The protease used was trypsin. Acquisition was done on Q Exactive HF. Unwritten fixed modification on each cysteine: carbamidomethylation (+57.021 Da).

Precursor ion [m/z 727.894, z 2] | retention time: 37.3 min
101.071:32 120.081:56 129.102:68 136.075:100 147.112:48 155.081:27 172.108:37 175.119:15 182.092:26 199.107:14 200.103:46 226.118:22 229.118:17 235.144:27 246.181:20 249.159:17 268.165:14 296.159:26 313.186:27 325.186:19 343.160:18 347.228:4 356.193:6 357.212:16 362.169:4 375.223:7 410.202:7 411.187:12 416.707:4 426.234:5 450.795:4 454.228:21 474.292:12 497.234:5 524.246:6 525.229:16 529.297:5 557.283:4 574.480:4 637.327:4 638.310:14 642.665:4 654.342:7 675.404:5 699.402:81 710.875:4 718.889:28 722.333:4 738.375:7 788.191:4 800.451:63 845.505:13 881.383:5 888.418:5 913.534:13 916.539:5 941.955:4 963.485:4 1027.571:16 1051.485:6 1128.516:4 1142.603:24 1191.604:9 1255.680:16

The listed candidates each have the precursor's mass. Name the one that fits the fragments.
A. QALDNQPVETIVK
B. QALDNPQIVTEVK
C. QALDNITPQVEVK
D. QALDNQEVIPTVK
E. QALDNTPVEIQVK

Select C (QALDNITPQVEVK). Matched b and y ions by option: 8 for A, 9 for B, 12 for C, 9 for D and 8 for E.

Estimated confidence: 99%
Marked peaks:
ion	m/z
a1	101.071
y1-H2O	129.102
y1	147.112
a2	172.108
b2-H2O	182.092
int(TP)	199.107
b2	200.103
int(PQ)	226.118
int(LD)	229.118
y2	246.181
b3-NH3	296.159
b3	313.186
int(PQV)	325.186
int(LDN)	343.160
y3-H2O	357.212
y3	375.223
b4-H2O	410.202
b4-NH3	411.187
int(NITP)	426.234
int(PQVE)	454.228
y4	474.292
b5-H2O	524.246
b5-NH3	525.229
b6-H2O	637.327
b6-NH3	638.310
y6	699.402
precursor-H2O^2	718.889
b7-H2O	738.375
y7	800.451
y8	913.534
b9-H2O	963.485
y9	1027.571
y10	1142.603
b11-H2O	1191.604
y11	1255.680